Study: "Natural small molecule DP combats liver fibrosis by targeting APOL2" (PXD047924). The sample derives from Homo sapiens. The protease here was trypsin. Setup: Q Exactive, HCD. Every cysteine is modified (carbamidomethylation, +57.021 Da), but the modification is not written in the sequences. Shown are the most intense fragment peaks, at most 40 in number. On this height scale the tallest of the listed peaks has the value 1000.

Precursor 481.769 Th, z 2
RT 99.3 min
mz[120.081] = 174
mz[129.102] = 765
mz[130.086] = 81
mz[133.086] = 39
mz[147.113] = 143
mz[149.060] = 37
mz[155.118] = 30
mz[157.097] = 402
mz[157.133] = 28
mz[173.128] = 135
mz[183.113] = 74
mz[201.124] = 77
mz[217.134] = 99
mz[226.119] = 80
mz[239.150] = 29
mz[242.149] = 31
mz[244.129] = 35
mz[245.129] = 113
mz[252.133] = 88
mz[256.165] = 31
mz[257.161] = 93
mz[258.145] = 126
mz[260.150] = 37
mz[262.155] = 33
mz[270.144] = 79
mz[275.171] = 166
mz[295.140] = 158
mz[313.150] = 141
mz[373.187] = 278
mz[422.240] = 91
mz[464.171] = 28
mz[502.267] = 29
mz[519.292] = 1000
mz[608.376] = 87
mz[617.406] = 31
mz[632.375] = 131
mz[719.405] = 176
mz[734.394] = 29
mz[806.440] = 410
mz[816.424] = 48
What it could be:
- (+43.01)-LSSLPFQK (probable, 90%)
PTMs: carbamylation on the N-terminus; Calculated monoisotopic mass: 961.5233 Da; Explained intensity: 87%; Backbone bonds with an ion: 7 of 7; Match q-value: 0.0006; Protein: Nuclear transport factor 2 (NUTF2, P61970); Position in protein: 56-63; Neutral mass: 961.523 Da
Assigned peaks:
mz[120.081] = 174 = imm F
mz[129.102] = 765 = a1
mz[130.086] = 81 = y1-17
mz[133.086] = 39 = unknown
mz[147.113] = 143 = y1
mz[149.060] = 37 = unknown
mz[155.118] = 30 = unknown
mz[157.097] = 402 = b1
mz[157.133] = 28 = unknown
mz[173.128] = 135 = internal-SL-28
mz[183.113] = 74 = internal-SL-18
mz[201.124] = 77 = internal-SL
mz[217.134] = 99 = internal-PF-28
mz[226.119] = 80 = b2-18
mz[239.150] = 29 = unknown
mz[242.149] = 31 = unknown
mz[244.129] = 35 = b2
mz[245.129] = 113 = internal-PF
mz[252.133] = 88 = unknown
mz[256.165] = 31 = unknown
mz[257.161] = 93 = y2-18
mz[258.145] = 126 = y2-17
mz[260.150] = 37 = y4^2+
mz[262.155] = 33 = unknown
mz[270.144] = 79 = unknown
mz[275.171] = 166 = y2
mz[295.140] = 158 = unknown
mz[313.150] = 141 = b3-18
mz[373.187] = 278 = internal-PFQ
mz[422.240] = 91 = y3
mz[464.171] = 28 = unknown
mz[502.267] = 29 = y4-17
mz[519.292] = 1000 = y4
mz[608.376] = 87 = unknown
mz[617.406] = 31 = unknown
mz[632.375] = 131 = y5
mz[719.405] = 176 = y6
mz[734.394] = 29 = unknown
mz[806.440] = 410 = y7
mz[816.424] = 48 = b7